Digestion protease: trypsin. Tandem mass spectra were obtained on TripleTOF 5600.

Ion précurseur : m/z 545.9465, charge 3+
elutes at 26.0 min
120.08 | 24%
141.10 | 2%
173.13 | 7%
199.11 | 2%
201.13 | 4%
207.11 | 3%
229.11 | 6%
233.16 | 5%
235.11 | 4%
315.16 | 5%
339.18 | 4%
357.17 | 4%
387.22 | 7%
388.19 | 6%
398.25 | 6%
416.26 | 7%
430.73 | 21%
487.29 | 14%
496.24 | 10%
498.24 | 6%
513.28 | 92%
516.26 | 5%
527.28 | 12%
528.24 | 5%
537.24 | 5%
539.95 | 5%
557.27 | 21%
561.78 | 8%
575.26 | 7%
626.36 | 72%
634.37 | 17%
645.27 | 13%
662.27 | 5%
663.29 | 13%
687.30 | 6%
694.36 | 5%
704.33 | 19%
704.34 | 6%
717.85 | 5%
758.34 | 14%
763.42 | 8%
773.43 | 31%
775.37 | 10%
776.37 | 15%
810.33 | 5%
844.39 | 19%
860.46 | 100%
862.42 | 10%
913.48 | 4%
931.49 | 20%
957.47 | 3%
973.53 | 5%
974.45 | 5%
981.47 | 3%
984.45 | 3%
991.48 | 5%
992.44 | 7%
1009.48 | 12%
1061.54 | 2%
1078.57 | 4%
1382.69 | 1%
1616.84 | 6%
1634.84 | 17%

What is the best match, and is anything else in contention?
ETVWM(ox)LPEFAQLR - 98%

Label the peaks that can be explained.
416.26: y3, 487.29: y4, 634.37: y5, 763.42: y6, 860.46: y7, 430.73: y7++, 973.53: y8, 663.29: b5, 776.37: b6, 398.25: y3-H2O, 694.36: y11-H2O++, 645.27: b5-H2O, 758.34: b6-H2O, 984.45: b8-H2O, 539.95: prec-H2O+++, 120.08: imm. F

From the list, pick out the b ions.
b5 and b6.

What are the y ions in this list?
y3, y4, y5, y6, y7 and y8.

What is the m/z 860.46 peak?
m/z: 860.46 | Ion: y7 | Description: the last 7 residues (PEFAQLR), charge 1+

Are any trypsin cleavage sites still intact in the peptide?
Count: 0.